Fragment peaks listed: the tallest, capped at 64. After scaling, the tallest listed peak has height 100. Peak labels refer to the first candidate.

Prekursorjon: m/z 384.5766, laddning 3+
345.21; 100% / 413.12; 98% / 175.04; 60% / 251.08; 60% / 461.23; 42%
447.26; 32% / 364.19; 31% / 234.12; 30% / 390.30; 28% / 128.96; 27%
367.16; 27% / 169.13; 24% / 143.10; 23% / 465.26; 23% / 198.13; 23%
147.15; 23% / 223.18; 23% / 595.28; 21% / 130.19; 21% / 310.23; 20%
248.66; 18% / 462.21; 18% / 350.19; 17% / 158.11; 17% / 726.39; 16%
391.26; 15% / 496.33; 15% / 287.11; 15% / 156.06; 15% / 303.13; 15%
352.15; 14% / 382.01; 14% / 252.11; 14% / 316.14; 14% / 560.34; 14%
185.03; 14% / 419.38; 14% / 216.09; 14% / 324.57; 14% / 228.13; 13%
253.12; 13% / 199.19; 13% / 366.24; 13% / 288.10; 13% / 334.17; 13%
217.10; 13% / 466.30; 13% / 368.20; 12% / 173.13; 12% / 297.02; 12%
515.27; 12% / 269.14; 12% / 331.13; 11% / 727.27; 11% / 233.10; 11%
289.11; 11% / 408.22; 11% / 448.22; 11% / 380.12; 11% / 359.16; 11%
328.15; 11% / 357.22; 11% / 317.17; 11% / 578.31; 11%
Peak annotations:
147.15 y1
303.13 y3
390.30 y4
461.23 y5
251.08 b2
364.19 b3
465.26 b4
578.31 b5
382.01 b7++
228.13 y2-H2O
447.26 b4-H2O
560.34 b5-H2O
233.10 b2-H2O or b4++
448.22 b4-H2O iso1
462.21 y5 iso1
Ranking: {"LHLTLLASGVK": "near certain"}
Modified residues: none | Bonds covered: 8 of 10 | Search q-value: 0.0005 | Species: Trichodesmium erythraeum | Observed mass: 1150.708 Da | Order taken from the database: L1-H2, G9-V10

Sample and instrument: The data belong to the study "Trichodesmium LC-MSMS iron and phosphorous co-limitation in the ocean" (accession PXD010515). The sample comes from Trichodesmium erythraeum IMS101. Sample conditions: strain: IMS101. Digestion enzyme: trypsin. Data were collected on Orbitrap Fusion. Fragment masses are of low resolution, good to about 0.5 m/z.